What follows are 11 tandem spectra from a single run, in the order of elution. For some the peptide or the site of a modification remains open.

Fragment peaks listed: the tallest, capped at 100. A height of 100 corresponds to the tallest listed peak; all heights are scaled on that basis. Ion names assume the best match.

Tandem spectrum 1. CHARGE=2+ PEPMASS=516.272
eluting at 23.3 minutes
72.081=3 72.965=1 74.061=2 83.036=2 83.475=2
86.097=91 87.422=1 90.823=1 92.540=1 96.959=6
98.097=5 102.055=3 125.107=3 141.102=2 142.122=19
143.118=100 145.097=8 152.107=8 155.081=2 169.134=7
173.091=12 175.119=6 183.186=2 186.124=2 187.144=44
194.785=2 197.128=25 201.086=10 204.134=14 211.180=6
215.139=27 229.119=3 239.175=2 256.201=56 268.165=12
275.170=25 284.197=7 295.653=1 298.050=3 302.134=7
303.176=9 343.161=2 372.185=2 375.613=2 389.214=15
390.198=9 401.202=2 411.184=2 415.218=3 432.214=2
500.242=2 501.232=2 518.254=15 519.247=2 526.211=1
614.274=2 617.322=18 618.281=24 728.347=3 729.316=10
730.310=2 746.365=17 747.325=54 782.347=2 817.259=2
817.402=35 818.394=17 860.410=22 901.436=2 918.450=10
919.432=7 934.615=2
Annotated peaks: none
Candidate sequences: unidentified

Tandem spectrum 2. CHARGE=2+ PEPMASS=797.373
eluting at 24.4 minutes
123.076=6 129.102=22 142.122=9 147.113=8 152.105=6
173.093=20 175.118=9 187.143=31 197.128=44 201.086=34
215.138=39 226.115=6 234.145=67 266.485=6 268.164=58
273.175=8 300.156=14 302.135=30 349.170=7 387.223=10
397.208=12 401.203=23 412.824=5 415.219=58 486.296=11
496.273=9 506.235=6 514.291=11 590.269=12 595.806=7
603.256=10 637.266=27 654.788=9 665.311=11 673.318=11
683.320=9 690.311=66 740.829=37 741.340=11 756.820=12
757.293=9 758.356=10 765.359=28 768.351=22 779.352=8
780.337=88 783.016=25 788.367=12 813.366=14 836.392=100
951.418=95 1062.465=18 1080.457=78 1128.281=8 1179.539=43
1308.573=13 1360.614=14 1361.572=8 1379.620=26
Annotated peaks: y1+ (147.113); y2+ (234.145); y3+ (349.170); y5+ (637.266); y6+ (765.359); y7+ (836.392); y8+ (951.418); y9+ (1080.457); y10+ (1179.539); y10++ (590.269); y11+ (1308.573); y11++ (654.788); y12+ (1379.620); y12++ (690.311); y13++ (740.829); b2+ (215.138); b4+ (415.219); b5+ (514.291); b7+ (758.356); b12+ (1360.614); y1-H2O+ (129.102); y9-H2O+ (1062.465); b2-H2O+ (197.128); b3-H2O+ (268.164); b4-H2O+ (397.208); b5-H2O+ (496.273); b7-NH3+ (741.340); a2+ (187.143); a4+ (387.223); precursor-H2O++ (788.367); int(TA) (173.093); int(AE) (201.086); int(AEV) (300.156); int(TAE) (302.135); int(TAEV) (401.203)
Candidate sequences:
1. LTAEVEN(+0.98)AKC(+57.02)QN(+0.98)SK: 0.98

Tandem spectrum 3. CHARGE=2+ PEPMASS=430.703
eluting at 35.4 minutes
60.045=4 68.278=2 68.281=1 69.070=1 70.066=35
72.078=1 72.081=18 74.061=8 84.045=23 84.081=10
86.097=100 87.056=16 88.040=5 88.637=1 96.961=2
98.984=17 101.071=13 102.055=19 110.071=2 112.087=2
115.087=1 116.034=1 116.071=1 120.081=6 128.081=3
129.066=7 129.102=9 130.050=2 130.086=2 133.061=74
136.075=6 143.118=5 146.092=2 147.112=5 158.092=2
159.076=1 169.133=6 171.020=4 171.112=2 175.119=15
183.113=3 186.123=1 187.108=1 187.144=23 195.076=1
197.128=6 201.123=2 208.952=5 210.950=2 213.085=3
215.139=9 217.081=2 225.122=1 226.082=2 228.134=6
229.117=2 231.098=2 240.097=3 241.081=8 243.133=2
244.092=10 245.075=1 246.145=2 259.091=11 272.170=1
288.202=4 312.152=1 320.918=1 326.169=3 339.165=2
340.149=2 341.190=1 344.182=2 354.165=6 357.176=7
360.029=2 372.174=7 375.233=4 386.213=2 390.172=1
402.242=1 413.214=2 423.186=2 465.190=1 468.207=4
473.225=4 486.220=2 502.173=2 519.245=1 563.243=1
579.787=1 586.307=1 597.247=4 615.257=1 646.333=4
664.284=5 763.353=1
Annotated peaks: y1+ (133.061); y2+ (246.145); b2+ (259.091); b3+ (372.174); b4+ (486.220); b5+ (615.257); y1-NH3+ (116.034); y2-H2O+ (228.134); y2-NH3+ (229.117); y3-H2O+ (357.176); b2-H2O+ (241.081); b3-H2O+ (354.165); b4-H2O+ (468.207); b5-H2O+ (597.247); a1+ (102.055); a2+ (231.098); a3+ (344.182); int(EI-CO) (215.139); int(EI-H2O) (225.122); int(NE-H2O) (226.082); int(EI) (243.133); int(NE) (244.092); imm E-H2O (84.045); imm L/I (86.097); imm N (87.056)
Candidate sequences:
1. EEINELN: 0.95

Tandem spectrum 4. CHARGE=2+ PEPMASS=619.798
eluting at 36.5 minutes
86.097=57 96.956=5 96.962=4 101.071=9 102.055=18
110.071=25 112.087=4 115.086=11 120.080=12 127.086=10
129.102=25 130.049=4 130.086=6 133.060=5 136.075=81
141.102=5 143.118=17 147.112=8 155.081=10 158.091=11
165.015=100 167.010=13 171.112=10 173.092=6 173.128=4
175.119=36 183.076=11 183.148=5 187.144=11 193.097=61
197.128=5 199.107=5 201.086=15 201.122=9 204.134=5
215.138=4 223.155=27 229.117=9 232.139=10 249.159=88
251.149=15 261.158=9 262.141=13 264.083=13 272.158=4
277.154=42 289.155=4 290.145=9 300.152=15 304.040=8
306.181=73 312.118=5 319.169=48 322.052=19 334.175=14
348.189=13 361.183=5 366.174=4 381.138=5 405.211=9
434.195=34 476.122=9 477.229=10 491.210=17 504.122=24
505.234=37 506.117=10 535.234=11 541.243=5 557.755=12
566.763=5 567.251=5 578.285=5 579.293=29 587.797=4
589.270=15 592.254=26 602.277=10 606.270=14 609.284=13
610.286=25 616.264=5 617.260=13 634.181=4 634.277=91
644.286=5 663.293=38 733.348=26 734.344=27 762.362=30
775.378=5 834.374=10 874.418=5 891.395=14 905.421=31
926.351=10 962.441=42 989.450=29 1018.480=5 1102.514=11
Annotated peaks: y1+ (147.112); y2+ (262.141); y3+ (434.195); y4+ (491.210); y5+ (592.254); y6+ (663.293); y7+ (762.362); y8+ (891.395); y9+ (962.441); b2+ (277.154); b3+ (348.189); b4+ (477.229); y1-H2O+ (129.102); y1-NH3+ (130.086); a2+ (249.159); int(VAT) (272.158); int(AEV) (300.152); imm L/I (86.097); imm E (102.055); imm Y (136.075)
Candidate sequences:
1. YLAEVATGD(+57.02)DK: 0.70

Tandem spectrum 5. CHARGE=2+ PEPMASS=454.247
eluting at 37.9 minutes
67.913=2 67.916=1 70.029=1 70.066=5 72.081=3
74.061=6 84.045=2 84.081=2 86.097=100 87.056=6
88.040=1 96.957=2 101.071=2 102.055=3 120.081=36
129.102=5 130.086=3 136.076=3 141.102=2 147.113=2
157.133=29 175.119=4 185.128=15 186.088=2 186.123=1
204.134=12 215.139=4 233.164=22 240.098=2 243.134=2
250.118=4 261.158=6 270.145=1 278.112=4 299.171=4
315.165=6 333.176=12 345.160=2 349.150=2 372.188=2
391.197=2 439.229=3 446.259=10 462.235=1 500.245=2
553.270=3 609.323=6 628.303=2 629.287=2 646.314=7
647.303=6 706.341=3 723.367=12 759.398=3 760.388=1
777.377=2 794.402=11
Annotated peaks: y1+ (147.113); y2+ (333.176); y3+ (446.259); y4+ (609.323); y5+ (723.367); y6+ (794.402); b2+ (185.128); b3+ (299.171); b4+ (462.235); y1-H2O+ (129.102); y1-NH3+ (130.086); y2-H2O+ (315.165); y5-NH3+ (706.341); y6-NH3+ (777.377); a2+ (157.133); int(AN) (186.088); int(NY-CO) (250.118); int(NY) (278.112); int(ANY) (349.150); int(NYL) (391.197); imm K-NH3 (84.081); imm L/I (86.097); imm N (87.056); imm Y (136.076)
Candidate sequences:
1. LANYLE(+57.02)K: 0.75

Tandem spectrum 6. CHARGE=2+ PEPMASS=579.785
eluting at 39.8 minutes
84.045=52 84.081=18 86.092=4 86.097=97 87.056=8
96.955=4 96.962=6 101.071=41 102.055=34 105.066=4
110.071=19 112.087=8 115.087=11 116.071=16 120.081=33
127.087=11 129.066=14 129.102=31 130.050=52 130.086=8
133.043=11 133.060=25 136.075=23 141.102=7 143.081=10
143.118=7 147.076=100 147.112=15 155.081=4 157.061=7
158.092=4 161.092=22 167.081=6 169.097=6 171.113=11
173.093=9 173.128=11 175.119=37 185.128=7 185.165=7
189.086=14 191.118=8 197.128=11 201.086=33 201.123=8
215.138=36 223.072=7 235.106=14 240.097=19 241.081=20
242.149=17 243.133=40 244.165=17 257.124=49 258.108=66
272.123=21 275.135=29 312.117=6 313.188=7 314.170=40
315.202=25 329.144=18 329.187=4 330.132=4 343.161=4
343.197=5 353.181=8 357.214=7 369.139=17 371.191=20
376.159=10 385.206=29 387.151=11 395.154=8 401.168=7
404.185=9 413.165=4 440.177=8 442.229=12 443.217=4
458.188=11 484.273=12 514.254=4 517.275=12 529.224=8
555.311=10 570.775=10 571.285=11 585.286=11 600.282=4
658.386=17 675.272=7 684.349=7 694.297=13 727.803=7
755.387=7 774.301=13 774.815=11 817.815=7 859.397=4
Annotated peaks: y1+ (147.076); y2+ (275.135); b2+ (243.133); b3+ (314.170); b4+ (385.206); b5+ (484.273); b6+ (555.311); b7+ (684.349); b8+ (755.387); y1-H2O+ (129.066); y1-NH3+ (130.050); y2-H2O+ (257.124); y2-NH3+ (258.108); y3-NH3+ (387.151); y4-NH3+ (458.188); a2+ (215.138); a4+ (357.214); precursor-H2O++ (570.775); int(AAV) (242.149); int(EAA) (272.123); int(AAVA) (313.188); int(AEQ) (329.144); int(EAAV) (371.191); int(AEAE) (401.168); imm E-H2O (84.045); imm L/I (86.097); imm Q (101.071); imm E (102.055)
Candidate sequences:
1. LEAAVAEAEQQ: 0.99

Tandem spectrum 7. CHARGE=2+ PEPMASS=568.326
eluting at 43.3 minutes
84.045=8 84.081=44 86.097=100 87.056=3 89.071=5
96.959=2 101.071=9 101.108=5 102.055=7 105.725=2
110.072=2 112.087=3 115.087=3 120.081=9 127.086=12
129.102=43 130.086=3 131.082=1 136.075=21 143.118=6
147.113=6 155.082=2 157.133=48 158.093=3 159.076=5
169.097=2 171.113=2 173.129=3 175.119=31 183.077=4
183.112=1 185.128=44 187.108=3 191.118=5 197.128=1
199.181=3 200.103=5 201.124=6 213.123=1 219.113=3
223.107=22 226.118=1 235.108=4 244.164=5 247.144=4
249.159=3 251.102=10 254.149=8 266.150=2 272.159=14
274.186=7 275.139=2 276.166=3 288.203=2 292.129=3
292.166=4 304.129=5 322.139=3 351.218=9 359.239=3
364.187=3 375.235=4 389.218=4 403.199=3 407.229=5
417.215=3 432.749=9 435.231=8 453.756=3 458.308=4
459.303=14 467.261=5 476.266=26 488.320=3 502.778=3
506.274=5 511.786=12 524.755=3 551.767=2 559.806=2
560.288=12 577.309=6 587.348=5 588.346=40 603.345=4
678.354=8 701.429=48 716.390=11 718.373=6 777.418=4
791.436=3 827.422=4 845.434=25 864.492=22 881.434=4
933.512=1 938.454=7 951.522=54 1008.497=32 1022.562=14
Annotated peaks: y1+ (175.119); y2+ (274.186); y3+ (459.303); y4+ (588.346); y5+ (701.429); y5++ (351.218); y6+ (864.492); y6++ (432.749); y7+ (951.522); y7++ (476.266); y8+ (1022.562); y8++ (511.786); b2+ (185.128); b3+ (272.159); y1-NH3+ (158.093); y7-H2O+ (933.512); y7-H2O++ (467.261); y8-H2O++ (502.778); b3-H2O+ (254.149); b4-H2O+ (417.215); b7-NH3+ (845.434); a2+ (157.133); a3+ (244.164); int(AS-CO) (131.082); int(AS) (159.076); int(SY-CO) (223.107); int(SY) (251.102); int(ASY-H2O) (304.129); int(ASY) (322.139); int(SYL) (364.187); imm E-H2O (84.045); imm L/I (86.097); imm E (102.055); imm R-NH3 (112.087); imm Y (136.075)
Candidate sequences:
1. LASYLEK(+57.02)VR: 0.75

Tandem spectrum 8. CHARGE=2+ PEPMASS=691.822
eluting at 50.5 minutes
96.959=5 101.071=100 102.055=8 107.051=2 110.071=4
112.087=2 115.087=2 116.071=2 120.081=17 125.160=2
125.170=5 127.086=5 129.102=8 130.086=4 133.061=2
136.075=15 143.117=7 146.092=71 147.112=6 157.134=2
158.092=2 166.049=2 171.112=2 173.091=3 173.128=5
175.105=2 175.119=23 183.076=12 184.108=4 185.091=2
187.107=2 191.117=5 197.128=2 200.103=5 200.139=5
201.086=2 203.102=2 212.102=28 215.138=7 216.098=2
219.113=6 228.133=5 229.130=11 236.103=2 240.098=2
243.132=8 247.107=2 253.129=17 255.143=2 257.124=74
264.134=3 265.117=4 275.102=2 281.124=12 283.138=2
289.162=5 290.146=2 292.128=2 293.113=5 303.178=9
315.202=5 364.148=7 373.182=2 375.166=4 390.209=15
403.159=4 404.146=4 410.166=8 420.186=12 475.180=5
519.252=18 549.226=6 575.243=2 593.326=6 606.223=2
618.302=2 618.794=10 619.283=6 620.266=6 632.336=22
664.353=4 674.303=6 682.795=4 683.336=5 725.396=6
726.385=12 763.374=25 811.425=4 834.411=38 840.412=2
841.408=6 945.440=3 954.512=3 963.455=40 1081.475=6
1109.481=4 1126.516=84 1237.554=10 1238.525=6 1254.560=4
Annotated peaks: y1+ (175.119); y2+ (289.162); y3+ (390.209); y4+ (519.252); y5+ (632.336); y6+ (763.374); y7+ (834.411); y8+ (963.455); y9+ (1126.516); b2+ (257.124); b3+ (420.186); b4+ (549.226); b5+ (620.266); y1-NH3+ (158.092); y3-NH3+ (373.182); y8-H2O+ (945.440); y9-NH3+ (1109.481); y10-NH3+ (1237.554); y10-NH3++ (619.283); b2-NH3+ (240.098); b3-NH3+ (403.159); a1+ (101.071); a2+ (229.130); int(EA-CO) (173.091); int(EA-H2O) (183.076); int(EA) (201.086); int(LE-CO) (215.138); int(TN) (216.098); int(LE) (243.132); int(QY-CO) (264.134); int(YE-CO) (265.117); int(YE-H2O) (275.102); int(QY) (292.128); int(YE) (293.113); int(YEA) (364.148); imm E (102.055); imm R-NH3 (112.087); imm Y (136.075)
Candidate sequences:
1. (+57.02)-AQYEAMLETNR: 0.70

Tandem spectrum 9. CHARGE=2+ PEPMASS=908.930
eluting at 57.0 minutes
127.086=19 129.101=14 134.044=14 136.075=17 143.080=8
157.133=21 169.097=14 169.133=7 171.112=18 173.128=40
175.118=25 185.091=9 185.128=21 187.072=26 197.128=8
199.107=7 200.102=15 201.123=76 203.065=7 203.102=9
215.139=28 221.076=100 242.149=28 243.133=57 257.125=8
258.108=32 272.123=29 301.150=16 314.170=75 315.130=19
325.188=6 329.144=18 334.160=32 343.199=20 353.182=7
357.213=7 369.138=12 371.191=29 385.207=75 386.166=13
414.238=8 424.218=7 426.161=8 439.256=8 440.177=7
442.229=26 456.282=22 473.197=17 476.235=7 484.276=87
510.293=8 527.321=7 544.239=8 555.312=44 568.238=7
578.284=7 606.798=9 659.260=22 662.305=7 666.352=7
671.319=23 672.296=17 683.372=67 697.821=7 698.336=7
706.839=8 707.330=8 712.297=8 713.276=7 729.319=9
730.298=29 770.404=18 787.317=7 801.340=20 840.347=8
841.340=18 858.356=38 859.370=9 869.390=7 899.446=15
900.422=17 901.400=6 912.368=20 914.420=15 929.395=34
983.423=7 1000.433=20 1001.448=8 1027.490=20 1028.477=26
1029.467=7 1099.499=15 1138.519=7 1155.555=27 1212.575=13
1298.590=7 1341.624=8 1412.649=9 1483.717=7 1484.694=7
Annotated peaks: y1+ (134.044); y2+ (221.076); y3+ (334.160); y5+ (476.235); y7+ (662.305); b2+ (243.133); b3+ (314.170); b4+ (385.207); b5+ (484.276); b6+ (555.312); b7+ (683.372); b8+ (770.404); b9+ (899.446); b10+ (1027.490); b11+ (1155.555); b12+ (1212.575); b13+ (1341.624); b14+ (1412.649); b15+ (1483.717); y2-H2O+ (203.065); y9-NH3+ (901.400); b7-NH3+ (666.352); b11-NH3+ (1138.519); a2+ (215.139); a4+ (357.213); a5+ (456.282); a6+ (527.321); precursor-NH3++ (900.422); int(AAV) (242.149); int(GEA) (258.108); int(EAA) (272.123); int(QGE) (315.130); int(GEAA) (329.144); int(AALS) (343.199); int(EAAV) (371.191); int(EQQ) (386.166); int(QSEQ) (473.197)
Candidate sequences:
1. LEAAVAQSEQQGEAALSD: 0.99

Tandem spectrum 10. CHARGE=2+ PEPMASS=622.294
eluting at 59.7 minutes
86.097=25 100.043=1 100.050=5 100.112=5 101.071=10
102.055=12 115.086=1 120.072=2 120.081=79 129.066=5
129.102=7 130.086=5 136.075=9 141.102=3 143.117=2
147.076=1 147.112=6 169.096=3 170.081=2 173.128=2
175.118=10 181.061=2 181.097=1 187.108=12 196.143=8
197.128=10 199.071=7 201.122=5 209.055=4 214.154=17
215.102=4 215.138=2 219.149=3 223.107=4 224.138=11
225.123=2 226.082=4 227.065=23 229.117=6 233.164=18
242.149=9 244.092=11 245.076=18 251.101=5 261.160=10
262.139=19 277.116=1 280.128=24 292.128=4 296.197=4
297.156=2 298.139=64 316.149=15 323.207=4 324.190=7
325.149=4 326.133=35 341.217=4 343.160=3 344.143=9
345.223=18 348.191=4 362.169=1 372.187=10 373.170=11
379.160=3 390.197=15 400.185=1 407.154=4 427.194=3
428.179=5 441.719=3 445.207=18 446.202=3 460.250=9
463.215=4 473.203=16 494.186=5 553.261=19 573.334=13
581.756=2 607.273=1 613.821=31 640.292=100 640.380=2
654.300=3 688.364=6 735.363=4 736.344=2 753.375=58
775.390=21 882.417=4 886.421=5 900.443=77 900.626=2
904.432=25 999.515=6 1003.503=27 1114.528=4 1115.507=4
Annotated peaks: y1+ (147.112); y2+ (262.139); y3+ (390.197); y4+ (553.261); y5+ (640.292); y6+ (753.375); y7+ (900.443); y8+ (999.515); y9+ (1114.528); b2+ (245.076); b3+ (344.143); y1-H2O+ (129.102); y1-NH3+ (130.086); y3-H2O+ (372.187); y3-NH3+ (373.170); y6-H2O+ (735.363); y6-NH3+ (736.344); y7-H2O++ (441.719); b2-H2O+ (227.065); b3-H2O+ (326.133); b4-H2O+ (473.203); a1+ (102.055); a3+ (316.149); int(LS-CO) (173.128); int(N(+0.98)V-CO) (187.108); int(LS) (201.122); int(N(+0.98)V) (215.102); int(SY-CO) (223.107); int(FL-CO) (233.164); int(QD) (244.092); int(SY) (251.101); int(FL) (261.160); int(YQ) (292.128); int(FLS) (348.191); int(N(+0.98)VF) (362.169); int(SYQ) (379.160); int(YQD) (407.154); int(SYQD) (494.186); imm L/I (86.097); imm Q (101.071); imm F (120.081); imm Y (136.075)
Candidate sequences:
1. EN(+0.98)VFLSYQDK: 0.98

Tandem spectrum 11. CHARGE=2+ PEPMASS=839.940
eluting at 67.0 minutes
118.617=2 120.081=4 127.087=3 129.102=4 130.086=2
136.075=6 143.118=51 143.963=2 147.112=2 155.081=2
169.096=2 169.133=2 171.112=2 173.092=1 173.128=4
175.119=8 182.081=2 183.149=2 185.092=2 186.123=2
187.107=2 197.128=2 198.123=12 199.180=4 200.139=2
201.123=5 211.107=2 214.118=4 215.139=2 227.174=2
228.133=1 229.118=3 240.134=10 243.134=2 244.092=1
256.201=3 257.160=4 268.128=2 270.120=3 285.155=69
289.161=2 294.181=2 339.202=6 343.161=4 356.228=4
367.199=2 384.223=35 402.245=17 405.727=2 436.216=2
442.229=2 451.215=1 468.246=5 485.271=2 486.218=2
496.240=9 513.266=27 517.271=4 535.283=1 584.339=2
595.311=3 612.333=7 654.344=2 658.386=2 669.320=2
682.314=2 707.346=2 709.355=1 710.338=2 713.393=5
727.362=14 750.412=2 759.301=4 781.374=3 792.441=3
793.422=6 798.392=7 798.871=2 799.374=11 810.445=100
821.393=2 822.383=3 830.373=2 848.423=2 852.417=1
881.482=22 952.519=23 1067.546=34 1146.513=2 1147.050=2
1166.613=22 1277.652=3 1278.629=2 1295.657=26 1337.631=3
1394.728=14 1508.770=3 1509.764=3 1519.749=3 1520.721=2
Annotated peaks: y1+ (175.119); y2+ (289.161); y3+ (402.245); y4+ (517.271); y6+ (713.393); y7+ (810.445); y7++ (405.727); y8+ (881.482); y9+ (952.519); y10+ (1067.546); y11+ (1166.613); y12+ (1295.657); y13+ (1394.728); y14+ (1508.770); b1+ (171.112); b2+ (285.155); b3+ (384.223); b4+ (513.266); b5+ (612.333); b6+ (727.362); b7+ (798.392); y7-H2O+ (792.441); y7-NH3+ (793.422); y9-NH3++ (468.246); y12-NH3+ (1278.629); b2-NH3+ (268.128); b3-NH3+ (367.199); b4-NH3+ (496.240); b5-NH3+ (595.311); b6-H2O+ (709.355); b6-NH3+ (710.338); b7-NH3+ (781.374); a1+ (143.118); a2+ (257.160); a3+ (356.228); a4+ (485.271); a5+ (584.339); int(AP) (169.096); int(PV-CO) (169.133); int(NV-CO) (186.123); int(PV) (197.128); int(LN-CO) (200.139); int(VE-CO) (201.123); int(VE-H2O) (211.107); int(NV) (214.118); int(LN) (228.133); int(VE) (229.118); int(AAP) (240.134); int(PPV) (294.181); int(NVE) (343.161); int(NVEV) (442.229); y14+ iso1 (1509.764)
Candidate sequences:
1. (+57.02)-LNVEVDAAPPVDLNR: 0.70

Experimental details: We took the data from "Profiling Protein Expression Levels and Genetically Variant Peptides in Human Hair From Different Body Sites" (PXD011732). The sample under study is from Homo sapiens. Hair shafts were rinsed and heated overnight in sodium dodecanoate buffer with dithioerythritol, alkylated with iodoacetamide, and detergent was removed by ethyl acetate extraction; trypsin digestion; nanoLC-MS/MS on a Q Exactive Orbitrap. The proteins had been digested by trypsin. Peptides were fragmented with HCD and the spectra were recorded on Q Exactive.